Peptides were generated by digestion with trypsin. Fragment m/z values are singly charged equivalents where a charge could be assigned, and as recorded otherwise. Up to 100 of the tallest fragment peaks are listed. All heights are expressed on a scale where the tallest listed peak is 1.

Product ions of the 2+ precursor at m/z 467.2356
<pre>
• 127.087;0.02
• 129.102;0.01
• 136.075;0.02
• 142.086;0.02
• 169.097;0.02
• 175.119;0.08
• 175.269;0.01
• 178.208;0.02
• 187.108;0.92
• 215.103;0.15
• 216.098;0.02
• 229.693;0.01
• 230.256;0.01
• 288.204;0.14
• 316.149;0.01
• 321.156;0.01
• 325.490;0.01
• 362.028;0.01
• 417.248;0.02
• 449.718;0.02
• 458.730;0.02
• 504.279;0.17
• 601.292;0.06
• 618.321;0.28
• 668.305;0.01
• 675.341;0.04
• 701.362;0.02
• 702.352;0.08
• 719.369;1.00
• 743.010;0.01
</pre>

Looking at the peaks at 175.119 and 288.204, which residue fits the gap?
Taking the difference yields 113.085, in agreement with leucine or isoleucine (L/I), residue mass 113.084.

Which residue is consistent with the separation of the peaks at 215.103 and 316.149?
Here the gap is 101.046, a match for threonine (T) with its residue mass of 101.048.

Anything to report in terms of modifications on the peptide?
No.

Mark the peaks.
| m/z | ion |
|---|---|
| 719.369 | y6 |
| 187.108 | a2 |
| 618.321 | y5 |
| 504.279 | y4 |
| 215.103 | b2 |
| 288.204 | y2 |
| 175.119 | y1 |
| 601.292 | y5-NH3 |
| 216.098 | int TN |
| 417.248 | y3 |
| 701.362 | y6-H2O |
| 316.149 | b3 |

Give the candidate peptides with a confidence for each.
{"DVTNSELR": "99%"}